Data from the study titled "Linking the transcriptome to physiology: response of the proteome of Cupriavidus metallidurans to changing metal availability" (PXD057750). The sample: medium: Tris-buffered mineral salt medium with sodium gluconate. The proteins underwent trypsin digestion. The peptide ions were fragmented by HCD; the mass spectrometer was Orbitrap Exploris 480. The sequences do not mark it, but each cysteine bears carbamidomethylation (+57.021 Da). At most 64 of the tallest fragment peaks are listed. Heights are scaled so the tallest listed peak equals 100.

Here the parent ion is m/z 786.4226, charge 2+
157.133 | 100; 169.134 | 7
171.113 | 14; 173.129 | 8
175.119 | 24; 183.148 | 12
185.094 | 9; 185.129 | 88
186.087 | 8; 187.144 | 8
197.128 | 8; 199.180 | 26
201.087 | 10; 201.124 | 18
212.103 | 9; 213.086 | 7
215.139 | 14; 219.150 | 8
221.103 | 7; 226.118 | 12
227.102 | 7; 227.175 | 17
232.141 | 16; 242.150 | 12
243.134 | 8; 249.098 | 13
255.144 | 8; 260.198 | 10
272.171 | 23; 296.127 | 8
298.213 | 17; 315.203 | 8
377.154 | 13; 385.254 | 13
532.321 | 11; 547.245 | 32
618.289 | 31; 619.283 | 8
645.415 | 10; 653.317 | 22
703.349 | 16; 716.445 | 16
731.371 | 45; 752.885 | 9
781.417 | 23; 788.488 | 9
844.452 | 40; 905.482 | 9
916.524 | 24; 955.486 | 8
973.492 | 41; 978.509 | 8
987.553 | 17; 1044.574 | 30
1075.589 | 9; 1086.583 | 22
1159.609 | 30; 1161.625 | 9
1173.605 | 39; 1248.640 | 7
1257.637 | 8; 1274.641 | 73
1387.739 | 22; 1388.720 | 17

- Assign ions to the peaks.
  - y1, 175.119
- y2, 272.171
- y3, 385.254
- y4, 532.321
- y5, 645.415
- y6, 716.445
- y8, 916.524
- y9, 987.553
- y10, 1044.574
- y11, 1159.609
- y12, 1274.641
- y13, 1387.739
- b2, 185.129
- b3, 298.213
- y2-17, 255.144
- a2, 157.133
- int(IL-28), 199.180
- int(AE), 201.087
- int(IL), 227.175

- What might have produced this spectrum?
  AILDN(deam)GAEAALFLPR [firm, 99%]

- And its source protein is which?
  Urease accessory protein UreE (ureE, Q1LPS8), residues 39 to 53.